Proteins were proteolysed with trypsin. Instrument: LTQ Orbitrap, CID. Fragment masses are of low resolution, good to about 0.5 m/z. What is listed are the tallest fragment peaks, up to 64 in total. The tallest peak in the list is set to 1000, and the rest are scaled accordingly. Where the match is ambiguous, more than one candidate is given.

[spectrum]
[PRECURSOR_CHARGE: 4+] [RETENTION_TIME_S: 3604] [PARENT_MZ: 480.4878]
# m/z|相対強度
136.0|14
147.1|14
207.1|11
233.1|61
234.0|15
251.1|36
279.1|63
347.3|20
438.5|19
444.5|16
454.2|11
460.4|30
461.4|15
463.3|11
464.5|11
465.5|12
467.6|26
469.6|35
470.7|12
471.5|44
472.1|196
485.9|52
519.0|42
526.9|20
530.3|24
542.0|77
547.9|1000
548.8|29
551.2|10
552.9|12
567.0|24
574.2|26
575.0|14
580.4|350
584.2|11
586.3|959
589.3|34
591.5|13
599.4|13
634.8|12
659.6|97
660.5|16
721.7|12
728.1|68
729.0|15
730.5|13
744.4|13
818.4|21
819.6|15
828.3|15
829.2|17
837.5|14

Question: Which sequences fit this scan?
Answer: YDSVHGQWKNDELTVK, probability 99%

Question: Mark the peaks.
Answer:
251.1  a2
279.1  b2
460.4  y4
547.9  y14 3+
567.0  y9 2+
574.2  a5
580.4  y15-H2O 3+ or y15-NH3 3+
586.3  y15 3+
589.3  y5
659.6  y11 2+
728.1  y12 2+
818.4  y7

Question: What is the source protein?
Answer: Glyceraldehyde-3-phosphate dehydrogenase, cytosolic (GAPC1, P34922, Pisum sativum), residues 50 to 65 (other genes whose proteins hold it: 3).